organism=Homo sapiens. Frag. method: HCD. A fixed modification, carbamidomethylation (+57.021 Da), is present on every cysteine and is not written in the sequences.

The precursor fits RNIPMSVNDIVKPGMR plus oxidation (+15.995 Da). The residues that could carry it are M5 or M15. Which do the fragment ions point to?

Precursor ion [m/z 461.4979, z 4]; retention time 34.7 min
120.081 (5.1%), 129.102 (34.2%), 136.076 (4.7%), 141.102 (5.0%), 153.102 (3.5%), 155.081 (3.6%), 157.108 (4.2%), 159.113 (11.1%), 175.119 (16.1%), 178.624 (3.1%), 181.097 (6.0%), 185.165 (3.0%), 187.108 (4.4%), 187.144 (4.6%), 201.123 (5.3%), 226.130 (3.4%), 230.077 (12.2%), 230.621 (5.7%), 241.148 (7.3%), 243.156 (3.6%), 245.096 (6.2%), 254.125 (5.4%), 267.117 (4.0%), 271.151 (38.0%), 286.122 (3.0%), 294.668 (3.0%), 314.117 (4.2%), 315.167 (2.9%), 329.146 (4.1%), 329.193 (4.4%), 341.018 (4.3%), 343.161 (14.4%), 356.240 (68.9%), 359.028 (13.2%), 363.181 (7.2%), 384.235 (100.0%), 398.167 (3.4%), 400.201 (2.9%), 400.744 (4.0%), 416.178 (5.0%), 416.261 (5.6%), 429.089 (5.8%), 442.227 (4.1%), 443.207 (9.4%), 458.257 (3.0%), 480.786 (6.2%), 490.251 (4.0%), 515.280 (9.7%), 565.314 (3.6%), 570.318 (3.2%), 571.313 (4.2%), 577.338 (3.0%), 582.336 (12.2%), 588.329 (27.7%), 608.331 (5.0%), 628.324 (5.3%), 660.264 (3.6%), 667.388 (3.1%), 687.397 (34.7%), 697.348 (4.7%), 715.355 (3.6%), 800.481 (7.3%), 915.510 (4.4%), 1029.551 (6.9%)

The modified residue is M5: RNIPM(ox)SVNDIVKPGMR. Evidence: y9^2 at 515.280, y5 at 588.329 and y6 at 687.397. Fits M5. Does not fit M15.

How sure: 99%
Peak identities:
155.081,internal-PG
157.108,y1-H2O
159.113,internal-SV-CO
175.119,y1
187.108,internal-SV
230.077,internal-ND
230.621,y4^2
241.148,b4^2
243.156,a2
245.096,internal-PM(ox)
254.125,b2-NH3
271.151,b2
286.122,internal-PGM
294.668,y5^2
329.146,internal-VND
343.161,internal-NDI
356.240,a3
363.181,y3
384.235,b3
400.744,y7^2
416.178,internal-SVND
442.227,internal-VNDI
443.207,y4-NH3
458.257,y8^2
515.280,y9^2
588.329,y5
608.331,y11^2
628.324,b5
660.264,internal-PM(ox)SVND
687.397,y6
697.348,b6-H2O
715.355,b6
800.481,y7
915.510,y8
1029.551,y9